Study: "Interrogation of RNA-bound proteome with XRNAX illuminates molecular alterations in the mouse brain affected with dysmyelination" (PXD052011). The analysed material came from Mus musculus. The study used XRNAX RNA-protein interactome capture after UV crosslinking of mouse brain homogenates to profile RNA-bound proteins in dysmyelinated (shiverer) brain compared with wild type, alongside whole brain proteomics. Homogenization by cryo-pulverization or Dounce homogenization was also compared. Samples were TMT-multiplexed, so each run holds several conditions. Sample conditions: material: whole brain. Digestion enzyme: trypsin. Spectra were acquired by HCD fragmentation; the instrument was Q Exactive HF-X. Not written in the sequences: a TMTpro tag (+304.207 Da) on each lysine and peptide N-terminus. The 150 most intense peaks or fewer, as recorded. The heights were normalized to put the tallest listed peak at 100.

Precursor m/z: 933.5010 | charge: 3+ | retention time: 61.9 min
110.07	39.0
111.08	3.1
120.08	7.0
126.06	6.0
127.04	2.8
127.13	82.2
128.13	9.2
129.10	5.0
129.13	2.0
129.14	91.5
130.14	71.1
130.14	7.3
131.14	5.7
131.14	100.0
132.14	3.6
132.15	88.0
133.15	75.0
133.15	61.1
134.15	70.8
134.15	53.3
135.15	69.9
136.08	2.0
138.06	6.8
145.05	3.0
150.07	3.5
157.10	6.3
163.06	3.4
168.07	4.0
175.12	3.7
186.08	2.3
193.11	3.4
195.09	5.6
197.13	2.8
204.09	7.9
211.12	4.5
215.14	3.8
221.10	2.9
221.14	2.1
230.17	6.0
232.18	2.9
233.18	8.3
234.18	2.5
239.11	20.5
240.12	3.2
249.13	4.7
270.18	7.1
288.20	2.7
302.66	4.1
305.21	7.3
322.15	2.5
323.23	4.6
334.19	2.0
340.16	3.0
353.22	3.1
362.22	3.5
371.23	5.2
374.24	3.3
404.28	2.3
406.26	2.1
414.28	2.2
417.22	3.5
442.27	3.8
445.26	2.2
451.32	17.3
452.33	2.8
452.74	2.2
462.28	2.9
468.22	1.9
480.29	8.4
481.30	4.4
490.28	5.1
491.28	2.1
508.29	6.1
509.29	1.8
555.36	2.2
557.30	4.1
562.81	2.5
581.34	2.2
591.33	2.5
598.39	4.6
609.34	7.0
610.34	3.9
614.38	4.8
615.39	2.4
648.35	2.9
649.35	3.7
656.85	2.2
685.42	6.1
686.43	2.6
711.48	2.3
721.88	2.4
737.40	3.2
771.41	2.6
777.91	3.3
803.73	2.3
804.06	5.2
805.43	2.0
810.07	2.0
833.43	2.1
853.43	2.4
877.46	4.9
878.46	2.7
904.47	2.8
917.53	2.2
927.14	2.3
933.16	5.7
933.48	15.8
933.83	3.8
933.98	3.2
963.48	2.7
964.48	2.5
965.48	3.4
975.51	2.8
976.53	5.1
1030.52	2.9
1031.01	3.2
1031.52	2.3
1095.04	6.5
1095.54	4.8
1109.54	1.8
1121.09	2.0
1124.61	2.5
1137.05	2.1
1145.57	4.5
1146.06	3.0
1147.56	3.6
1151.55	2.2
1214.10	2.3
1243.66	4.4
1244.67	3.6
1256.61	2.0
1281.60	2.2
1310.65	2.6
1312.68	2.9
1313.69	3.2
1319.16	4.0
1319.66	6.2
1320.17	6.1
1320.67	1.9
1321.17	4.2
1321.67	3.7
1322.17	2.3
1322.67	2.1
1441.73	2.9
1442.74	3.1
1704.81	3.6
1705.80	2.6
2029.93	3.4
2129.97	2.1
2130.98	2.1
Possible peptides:
1. VEDGAGAAGDVGSATAGPAQTLFK: fairly high
Modifications: only the fixed ones | Elemental formula: C109[13C]14H198N28[15N]4O41 | Theoretical neutral mass: 2797.4743 Da | Matched intensity: 63% | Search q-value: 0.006 | Source protein: Zinc finger and BTB domain containing 47 (Zbtb47, E9PZ11) | Taxon: Mus musculus | Neutral mass: 2797.481 Da | Order not shown by the fragments: E2-D3, G4-G6, G9-D10, V11-T21
Fragment annotation: Imm-F 120.08; tag reporter 127.13; tag reporter 128.13; tag reporter 129.13; tag reporter 129.14; tag reporter 130.14; tag reporter 130.14; tag reporter 131.14; tag reporter 131.14; tag reporter 132.14; tag reporter 132.15; tag reporter 133.15; tag reporter 133.15; tag reporter 134.15; tag reporter 134.15; tag reporter 135.15; tag ion 305.21; b1 404.28; y1 451.32; y1 M+1 452.33; y5-NH3++ 462.28; y2 598.39; b3 648.35; y3 711.48; b6 833.43; b7 904.47; b8 975.51; b10 1147.56